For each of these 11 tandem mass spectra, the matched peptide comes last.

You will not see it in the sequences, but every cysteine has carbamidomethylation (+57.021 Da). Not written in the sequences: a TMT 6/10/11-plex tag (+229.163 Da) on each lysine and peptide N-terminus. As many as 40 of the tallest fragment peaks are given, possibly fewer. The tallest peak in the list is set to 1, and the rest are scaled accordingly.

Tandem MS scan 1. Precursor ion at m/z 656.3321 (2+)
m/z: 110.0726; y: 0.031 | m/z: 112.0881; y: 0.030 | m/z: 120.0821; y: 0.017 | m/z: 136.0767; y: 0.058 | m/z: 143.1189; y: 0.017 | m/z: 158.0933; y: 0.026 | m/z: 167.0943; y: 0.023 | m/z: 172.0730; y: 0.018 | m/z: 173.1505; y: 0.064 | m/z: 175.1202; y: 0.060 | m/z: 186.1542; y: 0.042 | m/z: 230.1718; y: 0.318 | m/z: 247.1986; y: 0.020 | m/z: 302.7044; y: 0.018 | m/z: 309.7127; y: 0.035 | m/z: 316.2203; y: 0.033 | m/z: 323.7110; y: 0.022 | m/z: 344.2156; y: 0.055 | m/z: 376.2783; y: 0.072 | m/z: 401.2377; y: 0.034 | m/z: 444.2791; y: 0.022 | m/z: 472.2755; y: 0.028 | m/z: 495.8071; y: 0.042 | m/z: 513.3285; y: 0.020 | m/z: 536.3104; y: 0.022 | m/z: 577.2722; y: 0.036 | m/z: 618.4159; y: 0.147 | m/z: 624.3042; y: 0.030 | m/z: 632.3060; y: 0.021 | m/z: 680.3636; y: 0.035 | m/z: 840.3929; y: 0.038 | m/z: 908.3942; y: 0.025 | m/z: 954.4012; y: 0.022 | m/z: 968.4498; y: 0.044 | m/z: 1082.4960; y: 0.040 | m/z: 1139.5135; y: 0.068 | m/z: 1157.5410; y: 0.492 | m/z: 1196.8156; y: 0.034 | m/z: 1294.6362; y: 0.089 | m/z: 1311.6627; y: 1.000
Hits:
* NGACGSCK, probability 90%
Fragment annotation: 376.2783 [y1], 536.3104 [y2], 680.3636 [y4], 840.3929 [y5], 968.4498 [y7], 344.2156 [b1], 401.2377 [b2], 472.2755 [b3], 632.3060 [b4], 316.2203 [a1], 444.2791 [a3], 1311.6627 [precursor], 230.1718 [whole tag]

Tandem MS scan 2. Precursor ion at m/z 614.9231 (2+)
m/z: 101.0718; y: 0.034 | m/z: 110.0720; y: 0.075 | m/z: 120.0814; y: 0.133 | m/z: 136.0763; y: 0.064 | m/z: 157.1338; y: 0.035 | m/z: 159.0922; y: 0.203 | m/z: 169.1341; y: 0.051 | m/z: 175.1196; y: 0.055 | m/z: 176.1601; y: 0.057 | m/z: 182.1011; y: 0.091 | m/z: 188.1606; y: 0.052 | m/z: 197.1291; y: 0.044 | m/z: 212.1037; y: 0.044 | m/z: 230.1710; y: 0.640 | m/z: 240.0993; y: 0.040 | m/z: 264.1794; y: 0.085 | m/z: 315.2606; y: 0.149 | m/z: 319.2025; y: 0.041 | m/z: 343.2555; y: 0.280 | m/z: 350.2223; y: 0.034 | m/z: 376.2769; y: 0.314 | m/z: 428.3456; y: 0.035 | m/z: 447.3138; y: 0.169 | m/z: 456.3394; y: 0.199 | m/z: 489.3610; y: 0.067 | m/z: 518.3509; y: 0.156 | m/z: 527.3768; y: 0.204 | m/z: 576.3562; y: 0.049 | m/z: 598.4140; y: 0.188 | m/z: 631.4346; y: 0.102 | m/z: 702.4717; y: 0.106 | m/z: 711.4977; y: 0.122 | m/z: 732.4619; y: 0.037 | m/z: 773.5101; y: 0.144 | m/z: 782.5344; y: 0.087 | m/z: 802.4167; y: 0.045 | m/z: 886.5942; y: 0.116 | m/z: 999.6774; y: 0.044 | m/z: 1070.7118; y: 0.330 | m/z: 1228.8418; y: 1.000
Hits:
* LLAALAAK, probability 99%
Fragment annotation: 376.2769 [y1], 447.3138 [y2], 518.3509 [y3], 631.4346 [y4], 702.4717 [y5], 773.5101 [y6], 886.5942 [y7], 343.2555 [b1], 456.3394 [b2], 527.3768 [b3], 598.4140 [b4], 711.4977 [b5], 782.5344 [b6], 315.2606 [a1], 428.3456 [a2], 1228.8418 [precursor], 230.1710 [whole tag]

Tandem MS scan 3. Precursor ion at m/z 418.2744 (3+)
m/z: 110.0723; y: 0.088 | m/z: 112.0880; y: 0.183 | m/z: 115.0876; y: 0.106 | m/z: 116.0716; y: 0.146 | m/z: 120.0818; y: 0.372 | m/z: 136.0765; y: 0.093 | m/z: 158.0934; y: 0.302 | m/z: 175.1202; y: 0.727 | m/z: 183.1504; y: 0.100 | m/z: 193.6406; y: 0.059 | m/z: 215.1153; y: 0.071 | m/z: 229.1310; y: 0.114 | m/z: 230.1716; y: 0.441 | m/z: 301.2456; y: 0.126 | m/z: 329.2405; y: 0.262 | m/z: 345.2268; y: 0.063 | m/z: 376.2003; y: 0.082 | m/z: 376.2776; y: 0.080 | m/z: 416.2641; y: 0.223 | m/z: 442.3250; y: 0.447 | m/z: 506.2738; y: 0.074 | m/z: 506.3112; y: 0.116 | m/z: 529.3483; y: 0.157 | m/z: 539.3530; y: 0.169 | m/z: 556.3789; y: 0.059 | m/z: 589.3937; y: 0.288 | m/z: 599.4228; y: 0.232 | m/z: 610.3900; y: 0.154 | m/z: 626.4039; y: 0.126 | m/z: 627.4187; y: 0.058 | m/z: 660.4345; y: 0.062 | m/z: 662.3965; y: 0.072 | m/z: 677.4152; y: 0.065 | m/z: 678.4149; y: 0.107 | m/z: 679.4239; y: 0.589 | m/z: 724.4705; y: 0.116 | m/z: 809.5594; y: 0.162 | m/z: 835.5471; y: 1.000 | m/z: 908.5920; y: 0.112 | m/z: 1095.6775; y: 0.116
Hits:
* RLGAPLALGR, probability 99%
Fragment annotation: 175.1202 [y1], 345.2268 [y3], 416.2641 [y4], 529.3483 [y5], 626.4039 [y6], 193.6406 [b1^2+], 556.3789 [b3], 627.4187 [b4], 724.4705 [b5], 908.5920 [b7], 158.0934 [y1-NH3], 215.1153 [y2-NH3], 539.3530 [b3-NH3], 610.3900 [b4-NH3], 599.4228 [a4], 112.0880 [Imm-R-NH3], 230.1716 [whole tag]

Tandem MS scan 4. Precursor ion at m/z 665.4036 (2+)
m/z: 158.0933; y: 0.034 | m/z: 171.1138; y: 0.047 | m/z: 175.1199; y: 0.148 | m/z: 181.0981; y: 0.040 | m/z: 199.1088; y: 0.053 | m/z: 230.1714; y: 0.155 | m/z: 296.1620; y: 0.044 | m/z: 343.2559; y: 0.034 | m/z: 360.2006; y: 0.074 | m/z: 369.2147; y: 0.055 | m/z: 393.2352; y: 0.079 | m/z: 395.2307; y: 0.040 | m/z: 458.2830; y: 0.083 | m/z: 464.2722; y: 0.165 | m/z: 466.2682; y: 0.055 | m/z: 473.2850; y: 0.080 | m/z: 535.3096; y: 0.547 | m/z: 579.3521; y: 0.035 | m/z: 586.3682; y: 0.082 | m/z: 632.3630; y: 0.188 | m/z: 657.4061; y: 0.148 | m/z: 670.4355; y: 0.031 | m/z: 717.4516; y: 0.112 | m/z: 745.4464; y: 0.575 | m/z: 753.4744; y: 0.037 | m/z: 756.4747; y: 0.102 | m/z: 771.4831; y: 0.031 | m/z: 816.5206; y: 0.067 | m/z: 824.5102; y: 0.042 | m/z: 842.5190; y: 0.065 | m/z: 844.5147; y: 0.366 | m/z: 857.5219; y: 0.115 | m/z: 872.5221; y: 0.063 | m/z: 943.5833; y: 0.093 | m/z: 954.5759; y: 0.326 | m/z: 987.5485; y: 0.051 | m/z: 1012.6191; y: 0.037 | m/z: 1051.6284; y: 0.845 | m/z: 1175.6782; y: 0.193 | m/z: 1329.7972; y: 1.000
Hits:
* LDVLTALAER, probability 90%
Fragment annotation: 175.1199 [y1], 872.5221 [y8], 987.5485 [y9], 343.2559 [b1], 458.2830 [b2], 670.4355 [b4], 771.4831 [b5], 842.5190 [b6], 158.0933 [y1-NH3], 753.4744 [b5-H2O], 824.5102 [b6-H2O], 1329.7972 [precursor], 230.1714 [whole tag]

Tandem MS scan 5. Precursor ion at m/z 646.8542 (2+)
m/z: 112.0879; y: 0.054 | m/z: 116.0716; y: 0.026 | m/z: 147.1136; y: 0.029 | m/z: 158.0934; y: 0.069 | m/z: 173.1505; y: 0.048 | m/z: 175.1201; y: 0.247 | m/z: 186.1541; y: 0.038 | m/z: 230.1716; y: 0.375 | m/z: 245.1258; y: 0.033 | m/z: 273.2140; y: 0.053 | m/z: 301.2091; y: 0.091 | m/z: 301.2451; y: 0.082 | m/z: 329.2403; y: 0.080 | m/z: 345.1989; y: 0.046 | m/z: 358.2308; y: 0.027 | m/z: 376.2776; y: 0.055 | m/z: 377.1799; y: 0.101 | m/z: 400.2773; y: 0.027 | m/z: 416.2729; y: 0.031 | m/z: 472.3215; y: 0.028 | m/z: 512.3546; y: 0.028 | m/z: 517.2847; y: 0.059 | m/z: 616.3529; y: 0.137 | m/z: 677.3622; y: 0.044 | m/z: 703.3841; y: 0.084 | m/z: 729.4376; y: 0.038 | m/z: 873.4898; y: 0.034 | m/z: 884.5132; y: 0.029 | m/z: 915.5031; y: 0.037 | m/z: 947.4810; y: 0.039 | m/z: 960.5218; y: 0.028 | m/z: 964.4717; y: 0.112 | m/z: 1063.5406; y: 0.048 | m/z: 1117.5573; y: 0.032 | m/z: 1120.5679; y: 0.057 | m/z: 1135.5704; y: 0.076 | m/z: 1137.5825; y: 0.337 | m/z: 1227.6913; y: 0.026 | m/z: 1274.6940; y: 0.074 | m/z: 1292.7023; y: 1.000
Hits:
* VSAESIGSASR, probability 99%
Fragment annotation: 175.1201 [y1], 677.3622 [y7], 964.4717 [y10], 329.2403 [b1], 416.2729 [b2], 616.3529 [b4], 703.3841 [b5], 873.4898 [b7], 960.5218 [b8], 158.0934 [y1-NH3], 245.1258 [y2-NH3], 301.2451 [a1], 1292.7023 [precursor], 112.0879 [Imm-R-NH3], 230.1716 [whole tag]

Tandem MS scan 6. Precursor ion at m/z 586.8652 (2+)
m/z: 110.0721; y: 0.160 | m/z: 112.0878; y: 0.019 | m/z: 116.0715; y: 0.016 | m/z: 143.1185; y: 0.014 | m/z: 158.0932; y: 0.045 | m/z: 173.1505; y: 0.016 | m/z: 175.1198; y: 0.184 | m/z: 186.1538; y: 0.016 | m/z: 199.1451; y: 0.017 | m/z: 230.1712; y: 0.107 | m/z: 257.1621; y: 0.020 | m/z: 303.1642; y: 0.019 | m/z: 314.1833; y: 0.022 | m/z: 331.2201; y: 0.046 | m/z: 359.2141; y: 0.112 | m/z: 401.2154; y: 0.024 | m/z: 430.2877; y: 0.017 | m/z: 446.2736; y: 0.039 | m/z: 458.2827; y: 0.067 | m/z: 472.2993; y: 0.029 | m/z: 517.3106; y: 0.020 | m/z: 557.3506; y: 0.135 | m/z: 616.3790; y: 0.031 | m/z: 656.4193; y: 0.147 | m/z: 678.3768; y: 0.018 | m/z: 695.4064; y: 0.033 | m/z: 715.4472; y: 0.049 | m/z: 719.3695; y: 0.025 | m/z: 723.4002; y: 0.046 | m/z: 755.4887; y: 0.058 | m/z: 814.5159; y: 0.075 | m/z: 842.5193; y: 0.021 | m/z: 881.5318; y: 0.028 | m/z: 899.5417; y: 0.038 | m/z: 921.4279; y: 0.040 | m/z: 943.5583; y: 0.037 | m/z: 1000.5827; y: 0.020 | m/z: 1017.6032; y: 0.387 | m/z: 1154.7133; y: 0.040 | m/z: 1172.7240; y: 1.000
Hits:
* EVVVVSGVR, probability 99%
Fragment annotation: 175.1198 [y1], 517.3106 [y5], 616.3790 [y6], 715.4472 [y7], 814.5159 [y8], 359.2141 [b1], 458.2827 [b2], 557.3506 [b3], 656.4193 [b4], 755.4887 [b5], 842.5193 [b6], 899.5417 [b7], 158.0932 [y1-NH3], 257.1621 [y2-NH3], 314.1833 [y3-NH3], 401.2154 [y4-NH3], 881.5318 [b7-H2O], 331.2201 [a1], 430.2877 [a2], 1172.7240 [precursor], 112.0878 [Imm-R-NH3], 230.1712 [whole tag]

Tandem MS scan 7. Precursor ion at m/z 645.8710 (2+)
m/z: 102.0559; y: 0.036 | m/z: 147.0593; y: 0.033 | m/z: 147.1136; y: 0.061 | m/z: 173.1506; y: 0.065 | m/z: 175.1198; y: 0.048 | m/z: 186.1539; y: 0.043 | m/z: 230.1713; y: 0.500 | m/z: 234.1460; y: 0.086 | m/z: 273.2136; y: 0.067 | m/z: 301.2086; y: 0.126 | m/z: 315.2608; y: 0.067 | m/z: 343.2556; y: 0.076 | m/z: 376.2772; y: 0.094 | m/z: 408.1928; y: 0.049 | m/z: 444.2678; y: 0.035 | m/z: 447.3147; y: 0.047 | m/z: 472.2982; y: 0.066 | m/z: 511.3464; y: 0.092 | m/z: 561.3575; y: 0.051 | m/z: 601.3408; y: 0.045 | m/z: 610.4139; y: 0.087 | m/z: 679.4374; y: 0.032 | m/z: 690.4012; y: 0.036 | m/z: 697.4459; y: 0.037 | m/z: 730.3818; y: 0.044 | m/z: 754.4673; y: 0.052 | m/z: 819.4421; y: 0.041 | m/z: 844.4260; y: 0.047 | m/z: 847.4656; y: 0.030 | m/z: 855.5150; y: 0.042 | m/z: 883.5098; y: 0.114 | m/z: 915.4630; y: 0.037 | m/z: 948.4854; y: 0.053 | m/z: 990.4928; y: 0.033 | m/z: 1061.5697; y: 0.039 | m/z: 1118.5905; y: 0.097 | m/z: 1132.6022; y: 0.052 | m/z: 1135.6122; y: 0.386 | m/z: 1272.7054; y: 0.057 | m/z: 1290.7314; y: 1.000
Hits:
* LEEENAK, probability 99%
Fragment annotation: 376.2772 [y1], 447.3147 [y2], 561.3575 [y3], 690.4012 [y4], 819.4421 [y5], 948.4854 [y6], 343.2556 [b1], 472.2982 [b2], 601.3408 [b3], 730.3818 [b4], 844.4260 [b5], 915.4630 [b6], 315.2608 [a1], 1290.7314 [precursor], 102.0559 [Imm-E], 230.1713 [whole tag]

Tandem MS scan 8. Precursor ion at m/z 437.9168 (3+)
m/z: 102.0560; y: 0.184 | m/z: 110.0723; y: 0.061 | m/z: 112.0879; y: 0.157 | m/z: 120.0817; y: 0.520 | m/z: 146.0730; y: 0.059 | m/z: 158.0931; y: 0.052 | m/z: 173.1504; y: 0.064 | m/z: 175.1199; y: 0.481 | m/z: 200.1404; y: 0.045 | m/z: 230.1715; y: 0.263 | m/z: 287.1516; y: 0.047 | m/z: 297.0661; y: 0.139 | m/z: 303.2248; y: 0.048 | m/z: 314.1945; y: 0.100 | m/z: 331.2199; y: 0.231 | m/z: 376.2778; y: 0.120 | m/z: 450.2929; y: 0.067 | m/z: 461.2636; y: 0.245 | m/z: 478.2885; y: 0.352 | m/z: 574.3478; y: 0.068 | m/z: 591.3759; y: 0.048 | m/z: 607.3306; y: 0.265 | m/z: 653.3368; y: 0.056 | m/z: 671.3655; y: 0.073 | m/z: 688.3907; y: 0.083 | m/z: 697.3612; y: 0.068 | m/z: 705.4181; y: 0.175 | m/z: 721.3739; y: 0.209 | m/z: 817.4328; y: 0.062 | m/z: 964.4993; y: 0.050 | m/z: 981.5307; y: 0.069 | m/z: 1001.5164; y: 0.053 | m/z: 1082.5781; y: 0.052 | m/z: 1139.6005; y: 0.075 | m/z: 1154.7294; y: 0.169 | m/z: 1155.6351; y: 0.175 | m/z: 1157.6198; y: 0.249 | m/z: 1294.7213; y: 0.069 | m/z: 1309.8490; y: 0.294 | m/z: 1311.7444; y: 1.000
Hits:
* TFENIFRR, probability 99%
Fragment annotation: 175.1199 [y1], 591.3759 [y4], 705.4181 [y5], 331.2199 [b1], 478.2885 [b2], 607.3306 [b3], 721.3739 [b4], 981.5307 [b6], 158.0931 [y1-NH3], 314.1945 [y2-NH3], 461.2636 [y3-NH3], 574.3478 [y4-NH3], 688.3907 [y5-NH3], 817.4328 [b5-NH3], 964.4993 [b6-NH3], 303.2248 [a1], 450.2929 [a2], 1311.7444 [precursor], 102.0560 [Imm-E], 112.0879 [Imm-R-NH3], 120.0817 [Imm-F], 230.1715 [whole tag]

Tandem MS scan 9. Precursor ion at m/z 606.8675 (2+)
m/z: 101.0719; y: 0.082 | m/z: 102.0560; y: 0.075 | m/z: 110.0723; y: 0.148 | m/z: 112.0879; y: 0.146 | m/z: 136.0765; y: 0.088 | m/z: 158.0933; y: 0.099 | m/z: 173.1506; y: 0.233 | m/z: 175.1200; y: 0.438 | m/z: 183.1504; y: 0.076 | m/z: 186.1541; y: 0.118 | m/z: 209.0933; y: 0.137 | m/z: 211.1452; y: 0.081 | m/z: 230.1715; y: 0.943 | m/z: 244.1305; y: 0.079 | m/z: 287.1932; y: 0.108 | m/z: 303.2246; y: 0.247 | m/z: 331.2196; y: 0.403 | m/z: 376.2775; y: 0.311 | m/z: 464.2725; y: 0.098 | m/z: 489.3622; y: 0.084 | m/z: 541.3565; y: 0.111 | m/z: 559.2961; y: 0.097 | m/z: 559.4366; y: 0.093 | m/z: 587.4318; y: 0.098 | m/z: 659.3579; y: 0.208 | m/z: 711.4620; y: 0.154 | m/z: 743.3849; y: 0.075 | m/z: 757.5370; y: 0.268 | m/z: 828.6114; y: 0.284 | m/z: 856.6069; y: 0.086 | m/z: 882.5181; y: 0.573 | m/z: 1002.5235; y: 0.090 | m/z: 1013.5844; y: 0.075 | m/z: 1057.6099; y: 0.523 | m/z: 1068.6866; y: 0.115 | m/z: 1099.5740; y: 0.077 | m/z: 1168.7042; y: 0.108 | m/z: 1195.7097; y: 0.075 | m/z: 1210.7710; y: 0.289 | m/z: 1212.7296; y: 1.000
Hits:
* TPLLGVNNR, probability 98%
Fragment annotation: 175.1200 [y1], 559.2961 [y5], 882.5181 [y8], 331.2196 [b1], 541.3565 [b3], 711.4620 [b5], 158.0933 [y1-NH3], 303.2246 [a1], 1212.7296 [precursor], 112.0879 [Imm-R-NH3], 230.1715 [whole tag]

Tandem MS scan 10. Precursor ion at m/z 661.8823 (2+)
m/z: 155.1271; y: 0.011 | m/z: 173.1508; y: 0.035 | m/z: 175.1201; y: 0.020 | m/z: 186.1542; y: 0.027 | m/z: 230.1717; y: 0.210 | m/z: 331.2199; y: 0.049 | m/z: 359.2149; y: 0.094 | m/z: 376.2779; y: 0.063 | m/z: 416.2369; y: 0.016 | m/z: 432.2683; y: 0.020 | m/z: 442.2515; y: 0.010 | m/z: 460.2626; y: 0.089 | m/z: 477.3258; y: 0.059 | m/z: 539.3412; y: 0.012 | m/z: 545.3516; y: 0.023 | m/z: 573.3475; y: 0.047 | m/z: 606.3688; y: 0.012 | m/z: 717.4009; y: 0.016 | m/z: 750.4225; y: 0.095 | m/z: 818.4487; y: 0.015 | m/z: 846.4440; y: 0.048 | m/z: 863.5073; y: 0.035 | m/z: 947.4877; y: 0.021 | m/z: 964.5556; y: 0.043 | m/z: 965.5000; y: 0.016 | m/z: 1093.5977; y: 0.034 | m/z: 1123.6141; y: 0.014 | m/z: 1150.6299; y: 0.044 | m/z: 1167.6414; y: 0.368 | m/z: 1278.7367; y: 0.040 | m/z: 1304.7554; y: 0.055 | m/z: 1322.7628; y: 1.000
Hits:
* ETISGETK, probability 99%
Fragment annotation: 376.2779 [y1], 477.3258 [y2], 606.3688 [y3], 750.4225 [y5], 863.5073 [y6], 964.5556 [y7], 359.2149 [b1], 460.2626 [b2], 573.3475 [b3], 717.4009 [b5], 846.4440 [b6], 947.4877 [b7], 442.2515 [b2-H2O], 331.2199 [a1], 432.2683 [a2], 545.3516 [a3], 818.4487 [a6], 1322.7628 [precursor], 230.1717 [whole tag]

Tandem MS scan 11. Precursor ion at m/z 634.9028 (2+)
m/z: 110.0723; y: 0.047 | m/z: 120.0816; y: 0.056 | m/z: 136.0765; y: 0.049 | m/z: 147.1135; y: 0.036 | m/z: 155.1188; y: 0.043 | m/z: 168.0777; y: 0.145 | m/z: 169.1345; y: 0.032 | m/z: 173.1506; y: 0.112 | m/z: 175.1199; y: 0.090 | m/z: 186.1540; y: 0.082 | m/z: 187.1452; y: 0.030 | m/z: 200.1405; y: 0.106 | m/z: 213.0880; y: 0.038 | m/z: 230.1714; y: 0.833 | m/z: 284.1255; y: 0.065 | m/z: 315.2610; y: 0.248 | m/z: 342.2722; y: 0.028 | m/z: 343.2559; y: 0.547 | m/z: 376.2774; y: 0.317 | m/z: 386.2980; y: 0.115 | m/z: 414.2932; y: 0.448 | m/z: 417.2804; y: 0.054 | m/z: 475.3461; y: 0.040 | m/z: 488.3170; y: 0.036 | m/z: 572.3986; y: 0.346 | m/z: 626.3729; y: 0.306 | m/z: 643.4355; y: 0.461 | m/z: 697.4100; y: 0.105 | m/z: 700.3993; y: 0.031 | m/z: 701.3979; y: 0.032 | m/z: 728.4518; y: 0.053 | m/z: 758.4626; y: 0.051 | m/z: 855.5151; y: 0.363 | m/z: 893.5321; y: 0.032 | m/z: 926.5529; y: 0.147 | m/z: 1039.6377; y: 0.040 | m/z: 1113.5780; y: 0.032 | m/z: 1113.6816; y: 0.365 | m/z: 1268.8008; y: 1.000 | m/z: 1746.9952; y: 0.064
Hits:
* LAPDAPVK, probability 99%
Fragment annotation: 376.2774 [y1], 475.3461 [y2], 572.3986 [y3], 643.4355 [y4], 758.4626 [y5], 855.5151 [y6], 926.5529 [y7], 343.2559 [b1], 414.2932 [b2], 626.3729 [b4], 697.4100 [b5], 893.5321 [b7], 315.2610 [a1], 386.2980 [a2], 1268.8008 [precursor], 213.0880 [PD internal], 284.1255 [APD internal], 230.1714 [whole tag]

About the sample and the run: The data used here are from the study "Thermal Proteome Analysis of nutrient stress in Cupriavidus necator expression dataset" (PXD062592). The biological material was derived from Cupriavidus necator H16. The peptides result from digestion with trypsin. Instrument for these spectra: Q Exactive. Processing: isotope clusters collapsed and converted to charge 1; other peaks left as measured.